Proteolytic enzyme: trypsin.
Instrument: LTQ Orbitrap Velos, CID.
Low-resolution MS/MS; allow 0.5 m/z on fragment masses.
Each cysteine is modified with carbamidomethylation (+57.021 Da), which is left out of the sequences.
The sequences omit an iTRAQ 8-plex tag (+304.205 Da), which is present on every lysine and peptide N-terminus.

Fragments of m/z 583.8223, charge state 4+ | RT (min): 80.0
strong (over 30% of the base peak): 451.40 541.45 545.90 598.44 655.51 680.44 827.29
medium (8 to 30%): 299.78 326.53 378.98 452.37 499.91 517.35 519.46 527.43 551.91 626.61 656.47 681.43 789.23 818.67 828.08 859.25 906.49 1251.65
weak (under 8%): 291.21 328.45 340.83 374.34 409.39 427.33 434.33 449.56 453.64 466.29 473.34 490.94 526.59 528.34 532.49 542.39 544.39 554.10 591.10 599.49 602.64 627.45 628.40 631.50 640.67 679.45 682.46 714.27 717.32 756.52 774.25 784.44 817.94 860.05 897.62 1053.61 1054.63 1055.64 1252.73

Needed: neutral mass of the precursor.
It is 2331.260 Da, since (m/z − 1.00728) × 4 gives that value.

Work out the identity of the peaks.
451.40 -> y1 | 598.44 -> y2 | 299.78 -> y2(2+) | 655.51 -> y3 | 328.45 -> y3(2+) | 756.52 -> y4 | 378.98 -> y4(2+) | 541.45 -> y7(2+) | 591.10 -> y8(2+) | 640.67 -> y9(2+) | 827.29 -> y12(2+) | 680.44 -> b3 | 906.49 -> b5 | 1053.61 -> b6 | 527.43 -> b6(2+) | 1251.65 -> b8 | 626.61 -> b8(2+) | 789.23 -> b11(2+) | 859.25 -> b13-18(2+) | 452.37 -> y1 M+1 | 599.49 -> y2 M+1 | 656.47 -> y3 M+1 | 681.43 -> b3 M+1 | 1054.63 -> b6 M+1 | 1252.73 -> b8 M+1

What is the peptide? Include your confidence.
{"EM(+15.99)VPEFVVPDLTGFK": "99%"}